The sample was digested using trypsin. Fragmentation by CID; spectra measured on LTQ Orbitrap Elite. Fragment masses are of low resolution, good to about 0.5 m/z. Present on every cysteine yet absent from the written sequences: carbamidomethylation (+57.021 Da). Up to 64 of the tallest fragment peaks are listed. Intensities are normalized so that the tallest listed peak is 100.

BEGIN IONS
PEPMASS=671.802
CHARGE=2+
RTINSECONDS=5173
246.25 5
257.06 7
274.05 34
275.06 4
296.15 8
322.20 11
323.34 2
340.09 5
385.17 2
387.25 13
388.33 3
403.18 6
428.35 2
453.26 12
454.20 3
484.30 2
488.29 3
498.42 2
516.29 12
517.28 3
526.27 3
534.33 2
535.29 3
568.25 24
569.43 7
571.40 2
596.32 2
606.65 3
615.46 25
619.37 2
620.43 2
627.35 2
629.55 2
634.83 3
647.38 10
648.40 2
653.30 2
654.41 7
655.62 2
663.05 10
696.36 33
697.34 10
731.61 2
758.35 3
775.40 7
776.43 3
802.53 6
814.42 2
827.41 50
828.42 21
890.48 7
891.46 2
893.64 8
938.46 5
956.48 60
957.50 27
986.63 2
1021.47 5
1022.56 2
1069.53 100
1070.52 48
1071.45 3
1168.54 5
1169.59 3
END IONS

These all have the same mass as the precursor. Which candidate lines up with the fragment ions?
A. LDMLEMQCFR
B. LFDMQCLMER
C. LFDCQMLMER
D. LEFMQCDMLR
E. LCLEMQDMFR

Answer: E

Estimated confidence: secure
Labelled peaks: 322.20 y2, 453.26 y3, 568.25 y4, 696.36 y5, 827.41 y6, 956.48 y7, 1069.53 y8, 535.29 y8(2+), 615.46 y9(2+), 274.05 b2, 387.25 b3, 516.29 b4, 647.38 b5, 775.40 b6, 890.48 b7, 1021.47 b8, 1168.54 b9, 938.46 y7-18, 498.42 b4-18, 758.35 b6-17, 246.25 a2, 488.29 a4, 619.37 a5, 663.05 precursor-18(2+), 388.33 b3 M+1, 454.20 y3 M+1, 517.28 b4 M+1, 569.43 y4 M+1, 648.40 b5 M+1, 697.34 y5 M+1, 776.43 b6 M+1, 828.42 y6 M+1, 891.46 b7 M+1, 957.50 y7 M+1, 1022.56 b8 M+1, 1070.52 y8 M+1, 1169.59 b9 M+1